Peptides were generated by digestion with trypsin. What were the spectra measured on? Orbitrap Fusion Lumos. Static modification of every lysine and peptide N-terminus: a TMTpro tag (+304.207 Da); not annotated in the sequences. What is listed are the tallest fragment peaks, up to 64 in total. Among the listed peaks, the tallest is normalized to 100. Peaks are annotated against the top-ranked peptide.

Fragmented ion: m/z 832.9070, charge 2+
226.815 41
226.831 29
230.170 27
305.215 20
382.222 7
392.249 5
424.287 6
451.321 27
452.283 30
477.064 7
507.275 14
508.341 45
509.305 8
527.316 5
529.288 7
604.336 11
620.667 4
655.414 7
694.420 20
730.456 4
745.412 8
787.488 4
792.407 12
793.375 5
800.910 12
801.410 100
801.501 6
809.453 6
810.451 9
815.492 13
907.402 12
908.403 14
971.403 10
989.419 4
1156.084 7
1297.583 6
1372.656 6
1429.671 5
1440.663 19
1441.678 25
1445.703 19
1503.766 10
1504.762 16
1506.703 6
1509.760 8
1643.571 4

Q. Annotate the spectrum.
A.
y(1)	451.321
y(2)	508.341
y(3)	694.420
y(4)	809.453
b(1)	392.249
b(2)	507.275
b(6)	971.403
y(4)-17	792.407
b(6)-64	907.402
p-64^2+	800.910
cleaved tag	305.215

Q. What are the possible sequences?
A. SDSM[Oxidation]DDWGK
Certainty: 0.99
Runners-up: none close

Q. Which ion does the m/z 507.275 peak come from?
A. The ion b(2) accounts for m/z 507.275: the first 2 residues (SD), charge 1+.

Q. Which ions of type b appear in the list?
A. b1, b2 and b6.